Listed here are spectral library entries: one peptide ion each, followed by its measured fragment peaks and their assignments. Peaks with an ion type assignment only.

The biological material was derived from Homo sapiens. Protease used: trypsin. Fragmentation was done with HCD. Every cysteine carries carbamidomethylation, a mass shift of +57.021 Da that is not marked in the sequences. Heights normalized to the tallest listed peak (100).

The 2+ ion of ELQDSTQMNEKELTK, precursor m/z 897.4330
(1551.704, 10) "y13"
(1423.647, 33) "y12"
(1308.660, 27) "y11"
(1221.634, 21) "y10"
(1120.563, 12) "y9"
(1103.541, 10) "y9-NH3"
(992.507, 63) "y8"
(888.427, 76) "parent-H2O^2"
(861.464, 44) "y7"
(776.365, 29) "y13^2"
(767.859, 39) "y13-NH3^2"
(767.359, 16) "y13-H2O^2"
(747.427, 13) "y6"
(654.832, 35) "y11^2"
(618.386, 38) "y5"
(602.317, 16) "y10-H2O^2"
(555.238, 9) "b5-H2O"
(490.292, 13) "y4"
(468.209, 31) "b4-H2O"
(361.247, 13) "y3"
(353.183, 62) "b3-H2O"
(248.161, 48) "y2"
(243.133, 11) "b2"
(225.124, 41) "b2-H2O"
(215.140, 50) "a2"
(147.113, 57) "y1"
(130.087, 26) "y1-NH3"
(129.103, 100) "y1-H2O"
(101.072, 53) "Q immonium"
P(correct): 0.99

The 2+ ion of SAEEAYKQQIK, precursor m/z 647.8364
(1035.474, 22) "b9"
(1007.550, 37) "y8"
(907.423, 8) "b8"
(878.512, 71) "y7"
(807.475, 54) "y6"
(790.449, 4) "y6-NH3"
(644.412, 45) "y5"
(639.322, 14) "parent-NH3^2"
(627.376, 4) "y5-NH3"
(568.800, 30) "y9^2"
(559.794, 25) "y9-H2O^2"
(516.315, 23) "y4"
(504.279, 15) "y8^2"
(499.290, 20) "y4-NH3"
(498.303, 22) "y4-H2O"
(488.201, 15) "b5"
(440.262, 5) "y7^2+i"
(439.759, 5) "y7^2"
(417.162, 17) "b4"
(399.152, 5) "b4-H2O"
(388.258, 6) "y3"
(371.231, 5) "y3-NH3"
(370.247, 7) "y3-H2O"
(330.131, 17) "int. AEE"
(312.121, 5) "int. AEE-H2O"
(292.167, 8) "int. YK"
(288.120, 28) "b3"
(270.107, 4) "b3-H2O"
(260.197, 15) "y2"
(259.093, 28) "int. EE"
(257.124, 5) "int. QQ"
(241.083, 17) "int. EE-H2O"
(235.109, 5) "int. AY"
(231.098, 7) "int. EE-CO"
(201.087, 20) "int. AE"
(159.077, 85) "b2"
(147.113, 67) "y1"
(136.076, 27) "Y immonium"
(131.082, 83) "a2"
(130.087, 30) "y1-NH3"
(129.103, 100) "y1-H2O"
(102.056, 23) "E immonium"
(101.072, 8) "Q immonium"
P(correct): 0.99

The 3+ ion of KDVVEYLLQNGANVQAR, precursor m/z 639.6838
(1088.615, 11) "b9"
(1070.580, 9) "y10"
(960.531, 38) "b8"
(957.484, 46) "y9"
(940.459, 41) "y9-NH3"
(847.466, 84) "b7"
(830.429, 42) "b7-NH3"
(829.437, 100) "y8"
(812.402, 27) "y8-NH3"
(734.377, 56) "b6"
(715.391, 54) "y7"
(658.367, 25) "y6"
(630.337, 11) "b11^2"
(587.334, 48) "y5"
(571.318, 13) "b5"
(473.287, 22) "y4"
(374.220, 21) "y3"
(277.159, 6) "b5-H2O^2"
(246.159, 10) "y2"
(244.132, 9) "b2"
(243.109, 5) "int. QN"
(242.151, 12) "int. LQ"
(175.120, 11) "y1"
(136.077, 49) "Y immonium"
(129.067, 8) "int. GA"
P(correct): 0.99